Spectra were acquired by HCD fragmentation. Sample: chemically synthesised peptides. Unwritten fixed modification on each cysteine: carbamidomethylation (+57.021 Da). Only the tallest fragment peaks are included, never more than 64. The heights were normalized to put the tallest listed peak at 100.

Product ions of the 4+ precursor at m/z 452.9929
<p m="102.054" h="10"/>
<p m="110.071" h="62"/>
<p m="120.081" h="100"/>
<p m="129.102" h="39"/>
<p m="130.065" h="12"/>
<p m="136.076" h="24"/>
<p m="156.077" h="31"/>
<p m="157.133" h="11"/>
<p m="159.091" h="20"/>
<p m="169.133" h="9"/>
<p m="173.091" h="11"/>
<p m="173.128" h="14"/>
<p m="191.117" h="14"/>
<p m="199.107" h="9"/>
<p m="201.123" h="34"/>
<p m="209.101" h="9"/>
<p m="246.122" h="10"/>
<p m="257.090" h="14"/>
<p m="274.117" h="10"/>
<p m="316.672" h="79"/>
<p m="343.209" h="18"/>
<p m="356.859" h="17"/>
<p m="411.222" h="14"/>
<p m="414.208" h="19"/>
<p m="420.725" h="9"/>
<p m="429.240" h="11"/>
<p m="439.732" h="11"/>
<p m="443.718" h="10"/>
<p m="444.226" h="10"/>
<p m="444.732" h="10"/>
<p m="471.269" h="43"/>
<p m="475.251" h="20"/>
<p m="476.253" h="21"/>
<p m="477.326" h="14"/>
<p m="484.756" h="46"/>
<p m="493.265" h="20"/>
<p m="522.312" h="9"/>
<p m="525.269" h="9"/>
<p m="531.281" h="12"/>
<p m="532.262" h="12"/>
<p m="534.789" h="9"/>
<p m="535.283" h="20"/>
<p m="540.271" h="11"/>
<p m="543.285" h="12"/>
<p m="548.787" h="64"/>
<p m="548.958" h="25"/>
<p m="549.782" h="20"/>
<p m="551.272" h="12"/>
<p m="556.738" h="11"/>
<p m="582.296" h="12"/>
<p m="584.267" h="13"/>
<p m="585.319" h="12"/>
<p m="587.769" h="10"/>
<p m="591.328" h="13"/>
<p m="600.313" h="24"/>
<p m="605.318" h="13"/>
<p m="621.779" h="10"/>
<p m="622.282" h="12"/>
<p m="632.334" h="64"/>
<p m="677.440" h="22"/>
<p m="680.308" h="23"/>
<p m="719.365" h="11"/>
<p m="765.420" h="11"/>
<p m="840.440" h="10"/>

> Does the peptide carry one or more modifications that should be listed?
No, nothing to report.

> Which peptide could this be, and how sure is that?
FAIRSQHQQLEQARP
Confidence: 0.99

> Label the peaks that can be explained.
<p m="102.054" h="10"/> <imm(E)>
<p m="110.071" h="62"/> <imm(H)>
<p m="120.081" h="100"/> <imm(F)>
<p m="129.102" h="39"/> <none>
<p m="130.065" h="12"/> <none>
<p m="136.076" h="24"/> <none>
<p m="156.077" h="31"/> <none>
<p m="157.133" h="11"/> <none>
<p m="159.091" h="20"/> <none>
<p m="169.133" h="9"/> <none>
<p m="173.091" h="11"/> <none>
<p m="173.128" h="14"/> <none>
<p m="191.117" h="14"/> <a(2)>
<p m="199.107" h="9"/> <none>
<p m="201.123" h="34"/> <none>
<p m="209.101" h="9"/> <none>
<p m="246.122" h="10"/> <none>
<p m="257.090" h="14"/> <none>
<p m="274.117" h="10"/> <none>
<p m="316.672" h="79"/> <none>
<p m="343.209" h="18"/> <y(3)>
<p m="356.859" h="17"/> <none>
<p m="411.222" h="14"/> <none>
<p m="414.208" h="19"/> <none>
<p m="420.725" h="9"/> <b(7)²⁺>
<p m="429.240" h="11"/> <none>
<p m="439.732" h="11"/> <none>
<p m="443.718" h="10"/> <none>
<p m="444.226" h="10"/> <none>
<p m="444.732" h="10"/> <none>
<p m="471.269" h="43"/> <y(4)>
<p m="475.251" h="20"/> <none>
<p m="476.253" h="21"/> <y(8)-H2O²⁺>
<p m="477.326" h="14"/> <none>
<p m="484.756" h="46"/> <b(8)²⁺>
<p m="493.265" h="20"/> <y(12)³⁺>
<p m="522.312" h="9"/> <none>
<p m="525.269" h="9"/> <none>
<p m="531.281" h="12"/> <none>
<p m="532.262" h="12"/> <none>
<p m="534.789" h="9"/> <none>
<p m="535.283" h="20"/> <none>
<p m="540.271" h="11"/> <b(9)-NH3²⁺>
<p m="543.285" h="12"/> <none>
<p m="548.787" h="64"/> <b(9)²⁺>
<p m="548.958" h="25"/> <none>
<p m="549.782" h="20"/> <none>
<p m="551.272" h="12"/> <none>
<p m="556.738" h="11"/> <none>
<p m="582.296" h="12"/> <y(5)-H2O>
<p m="584.267" h="13"/> <none>
<p m="585.319" h="12"/> <none>
<p m="587.769" h="10"/> <none>
<p m="591.328" h="13"/> <none>
<p m="600.313" h="24"/> <y(5)>
<p m="605.318" h="13"/> <b(10)²⁺>
<p m="621.779" h="10"/> <none>
<p m="622.282" h="12"/> <none>
<p m="632.334" h="64"/> <none>
<p m="677.440" h="22"/> <none>
<p m="680.308" h="23"/> <none>
<p m="719.365" h="11"/> <none>
<p m="765.420" h="11"/> <none>
<p m="840.440" h="10"/> <b(7)>

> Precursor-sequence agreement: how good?
A theoretical m/z of 452.9933 puts the error at -0.9 ppm.

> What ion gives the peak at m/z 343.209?
Assignment for m/z 343.209: y(3), i.e. the last 3 residues (ARP), charge 1+.

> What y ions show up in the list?
y3, y4, y5 and y12.

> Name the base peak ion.
At m/z 120.081 the ion is imm(F), which denotes the immonium ion of phenylalanine.